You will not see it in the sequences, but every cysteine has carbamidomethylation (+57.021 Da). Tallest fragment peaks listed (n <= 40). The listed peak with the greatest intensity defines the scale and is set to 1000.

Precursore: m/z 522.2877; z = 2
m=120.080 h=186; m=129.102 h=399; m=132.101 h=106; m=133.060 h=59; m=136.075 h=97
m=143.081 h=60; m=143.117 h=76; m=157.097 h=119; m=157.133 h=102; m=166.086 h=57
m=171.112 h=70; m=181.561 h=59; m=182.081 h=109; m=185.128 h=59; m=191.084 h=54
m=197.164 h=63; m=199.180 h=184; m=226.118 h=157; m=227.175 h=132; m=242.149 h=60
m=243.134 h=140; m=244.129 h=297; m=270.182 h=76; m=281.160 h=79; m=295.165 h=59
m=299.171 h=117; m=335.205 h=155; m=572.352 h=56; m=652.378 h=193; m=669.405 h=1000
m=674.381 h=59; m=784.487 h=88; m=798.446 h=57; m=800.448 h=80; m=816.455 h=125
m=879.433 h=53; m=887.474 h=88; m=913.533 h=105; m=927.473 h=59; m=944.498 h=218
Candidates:
#1 VGSMPGRIIN 99%
Elemental formula: C44H78N14O13S | Calculated mass: 1042.5593 Da | Precursor error: +1.4 ppm | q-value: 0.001 | From protein: Lon protease homolog 2, peroxisomal (LONP2, Q86WA8) | Protein positions: 418-427 | Precursor neutral mass: 1042.561 Da | Specificity: one end was not made by the enzyme
Assigned peaks: 669.405 y6; 129.102 a2; 244.129 b3; 944.498 y9; 652.378 y6-NH3; 199.180 internal II-CO; 226.118 b3-H2O; 335.205 y6^2; 227.175 internal II; 157.097 b2; 887.474 y8; 800.448 y7; 927.473 y9-NH3; 133.060 y1; 572.352 y5

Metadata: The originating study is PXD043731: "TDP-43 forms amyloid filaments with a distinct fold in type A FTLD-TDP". The sample comes from Homo sapiens. Protease: chymotrypsin. Recorded with HCD fragmentation (instrument: Orbitrap Eclipse).